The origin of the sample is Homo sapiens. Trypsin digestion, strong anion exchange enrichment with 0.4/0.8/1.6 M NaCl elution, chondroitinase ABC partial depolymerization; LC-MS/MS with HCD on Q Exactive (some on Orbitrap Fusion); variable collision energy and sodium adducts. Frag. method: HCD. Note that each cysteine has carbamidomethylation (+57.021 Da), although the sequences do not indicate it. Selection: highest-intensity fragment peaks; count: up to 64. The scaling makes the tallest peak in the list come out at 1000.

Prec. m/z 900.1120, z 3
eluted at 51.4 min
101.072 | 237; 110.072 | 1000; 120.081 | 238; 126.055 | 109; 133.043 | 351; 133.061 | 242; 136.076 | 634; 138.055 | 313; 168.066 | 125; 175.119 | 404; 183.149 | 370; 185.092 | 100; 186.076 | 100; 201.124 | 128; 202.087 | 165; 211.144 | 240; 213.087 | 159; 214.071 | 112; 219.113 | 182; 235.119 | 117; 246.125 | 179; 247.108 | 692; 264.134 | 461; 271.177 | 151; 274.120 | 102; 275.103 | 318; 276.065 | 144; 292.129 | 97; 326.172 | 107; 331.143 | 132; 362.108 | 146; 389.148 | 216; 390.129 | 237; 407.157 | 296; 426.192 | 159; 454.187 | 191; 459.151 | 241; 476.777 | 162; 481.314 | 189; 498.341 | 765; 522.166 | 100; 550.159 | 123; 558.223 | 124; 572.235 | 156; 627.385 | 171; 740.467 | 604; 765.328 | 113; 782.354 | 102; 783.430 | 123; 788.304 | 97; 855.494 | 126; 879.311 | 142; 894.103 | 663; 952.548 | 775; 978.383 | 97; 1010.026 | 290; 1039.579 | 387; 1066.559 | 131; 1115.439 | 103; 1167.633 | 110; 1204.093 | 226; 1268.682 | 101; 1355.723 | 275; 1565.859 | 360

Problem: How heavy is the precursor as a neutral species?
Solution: 2697.314 Da, the result of (m/z minus 1.00728) times 3.

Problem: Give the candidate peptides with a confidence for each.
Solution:
  QYDCLGCVHPISTQSPDLEPILR	0.99

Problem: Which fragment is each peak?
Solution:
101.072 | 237 a1; 110.072 | 1000 immonium H; 120.081 | 238 unknown; 126.055 | 109 unknown; 133.043 | 351 immonium C(cam); 133.061 | 242 unknown; 136.076 | 634 immonium Y; 138.055 | 313 unknown; 168.066 | 125 unknown; 175.119 | 404 y1; 183.149 | 370 internal-PI-CO; 185.092 | 100 internal-SP; 186.076 | 100 unknown; 201.124 | 128 internal-IS; 202.087 | 165 unknown; 211.144 | 240 internal-PI; 213.087 | 159 internal-PD; 214.071 | 112 unknown; 219.113 | 182 unknown; 235.119 | 117 internal-HP; 246.125 | 179 unknown; 247.108 | 692 unknown; 264.134 | 461 a2; 271.177 | 151 y2-NH3; 274.120 | 102 b2-H2O; 275.103 | 318 b2-NH3; 276.065 | 144 internal-DC; 292.129 | 97 b2; 326.172 | 107 internal-PDL; 331.143 | 132 internal-CLG; 362.108 | 146 unknown; 389.148 | 216 b3-H2O; 390.129 | 237 b3-NH3; 407.157 | 296 b3; 426.192 | 159 unknown; 454.187 | 191 internal-GCVH; 459.151 | 241 unknown; 476.777 | 162 y8 2+; 481.314 | 189 y4-NH3; 498.341 | 765 y4; 522.166 | 100 unknown; 550.159 | 123 b4-NH3; 558.223 | 124 b9-H2O 2+; 572.235 | 156 unknown; 627.385 | 171 y5; 740.467 | 604 y6; 765.328 | 113 unknown; 782.354 | 102 unknown; 783.430 | 123 y14 2+; 788.304 | 97 unknown; 855.494 | 126 y7; 879.311 | 142 b7-H2O; 894.103 | 663 precursor-H2O 3+; 952.548 | 775 y8; 978.383 | 97 b8-H2O; 1010.026 | 290 y18 2+; 1039.579 | 387 y9; 1066.559 | 131 y19 2+; 1115.439 | 103 b9-H2O; 1167.633 | 110 y10; 1204.093 | 226 y21 2+; 1268.682 | 101 y11; 1355.723 | 275 y12; 1565.859 | 360 y14